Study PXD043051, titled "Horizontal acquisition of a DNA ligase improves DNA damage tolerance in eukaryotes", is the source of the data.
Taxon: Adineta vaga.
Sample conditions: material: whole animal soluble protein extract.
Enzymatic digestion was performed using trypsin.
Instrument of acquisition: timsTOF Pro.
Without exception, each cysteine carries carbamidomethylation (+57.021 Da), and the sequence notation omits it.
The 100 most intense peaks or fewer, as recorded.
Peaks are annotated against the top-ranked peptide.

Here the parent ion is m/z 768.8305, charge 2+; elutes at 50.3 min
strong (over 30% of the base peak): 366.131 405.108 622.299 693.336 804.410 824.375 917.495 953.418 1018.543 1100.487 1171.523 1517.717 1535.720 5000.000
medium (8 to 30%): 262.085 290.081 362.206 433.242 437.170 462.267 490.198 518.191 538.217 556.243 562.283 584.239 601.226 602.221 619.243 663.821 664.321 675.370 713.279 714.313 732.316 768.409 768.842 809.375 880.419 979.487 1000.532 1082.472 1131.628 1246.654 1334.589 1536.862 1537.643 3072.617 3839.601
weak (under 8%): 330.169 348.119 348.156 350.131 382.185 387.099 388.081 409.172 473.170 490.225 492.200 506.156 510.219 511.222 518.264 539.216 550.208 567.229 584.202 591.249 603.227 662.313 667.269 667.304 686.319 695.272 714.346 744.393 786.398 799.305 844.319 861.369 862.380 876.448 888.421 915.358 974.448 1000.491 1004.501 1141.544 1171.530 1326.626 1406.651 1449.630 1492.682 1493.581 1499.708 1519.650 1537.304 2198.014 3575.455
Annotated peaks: 348.119: b3-H2O, 348.156: internal-AFE, 366.131: b3, 409.172: a4, 437.170: b4, 462.267: y4, 511.222: internal-YAFE, 556.243: a5, 584.239: b5, 622.299: y5, 693.336: y6, 695.272: b6-H2O, 713.279: b6, 824.375: y7, 844.319: b7, 915.358: b8, 953.418: y8, 1082.472: y9-H2O, 1100.487: y9, 1171.523: y10, 1334.589: y11
Plausible peptides:
  SDYAFEMACSTVR [high]
Theoretical neutral mass: 1535.6385 Da | Mass error: +5.2 ppm | Explained intensity: 33% | Bond coverage: 8 of 12
Probably co-isolated: CEDITIELEASQK (2+, m/z 768.37): 290.081: b2, 362.206: y3, 405.108: b3, 433.242: y4, 518.191: b4, 562.283: y5, 619.243: b5, 675.370: y6, 804.410: y7, 861.369: b7, 917.495: y8, 974.448: b8, 1018.543: y9, 1131.628: y10, 1246.654: y11